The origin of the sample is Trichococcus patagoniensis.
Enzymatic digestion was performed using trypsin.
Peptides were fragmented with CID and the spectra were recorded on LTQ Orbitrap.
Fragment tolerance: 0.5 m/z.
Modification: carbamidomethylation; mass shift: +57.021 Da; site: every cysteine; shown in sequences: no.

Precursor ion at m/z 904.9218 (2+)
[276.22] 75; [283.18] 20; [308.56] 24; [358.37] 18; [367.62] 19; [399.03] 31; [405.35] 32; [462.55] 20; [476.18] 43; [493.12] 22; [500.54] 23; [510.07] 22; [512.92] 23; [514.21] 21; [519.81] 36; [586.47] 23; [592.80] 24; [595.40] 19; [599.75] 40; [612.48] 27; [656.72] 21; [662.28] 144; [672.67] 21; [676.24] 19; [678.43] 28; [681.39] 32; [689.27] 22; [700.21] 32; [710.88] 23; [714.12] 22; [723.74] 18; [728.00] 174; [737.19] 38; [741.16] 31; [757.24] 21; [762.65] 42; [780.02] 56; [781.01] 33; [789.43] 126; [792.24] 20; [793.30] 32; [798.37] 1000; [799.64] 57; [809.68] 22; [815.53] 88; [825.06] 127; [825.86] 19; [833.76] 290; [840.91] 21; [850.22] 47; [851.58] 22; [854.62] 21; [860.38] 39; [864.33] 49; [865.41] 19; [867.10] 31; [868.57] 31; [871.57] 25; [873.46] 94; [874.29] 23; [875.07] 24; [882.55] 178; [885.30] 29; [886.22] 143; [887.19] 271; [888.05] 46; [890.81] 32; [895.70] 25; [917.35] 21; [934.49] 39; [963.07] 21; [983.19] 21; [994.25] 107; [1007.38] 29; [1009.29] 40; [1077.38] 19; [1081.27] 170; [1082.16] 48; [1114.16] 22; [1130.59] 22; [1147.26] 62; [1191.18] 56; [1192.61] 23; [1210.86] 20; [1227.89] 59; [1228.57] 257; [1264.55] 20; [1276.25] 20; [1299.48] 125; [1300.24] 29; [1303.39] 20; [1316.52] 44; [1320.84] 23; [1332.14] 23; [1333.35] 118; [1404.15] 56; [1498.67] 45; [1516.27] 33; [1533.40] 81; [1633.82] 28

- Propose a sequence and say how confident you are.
  1. AAAPAQAFSSNMGEAETR	near certain

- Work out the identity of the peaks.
  y4 = 476.18, b6-NH3 = 493.12, b6 = 510.07, y6 = 662.28, a8 = 700.21, b8 = 728.00, y15-H2O²⁺ = 789.43, y7 = 793.30, y15²⁺ = 798.37, b9 = 815.53, y16²⁺ = 833.76, b10-NH3 = 885.30, y9 = 994.25, y10 = 1081.27, y10 M+1 = 1082.16, b12 = 1147.26, y11 = 1228.57, y12 = 1299.48, b14-NH3 = 1316.52, b14 = 1333.35, b16 = 1533.40

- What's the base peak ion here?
  Assignment for m/z 798.37: y15²⁺, i.e. the last 15 residues (PAQAFSSNMGEAETR), charge 2+.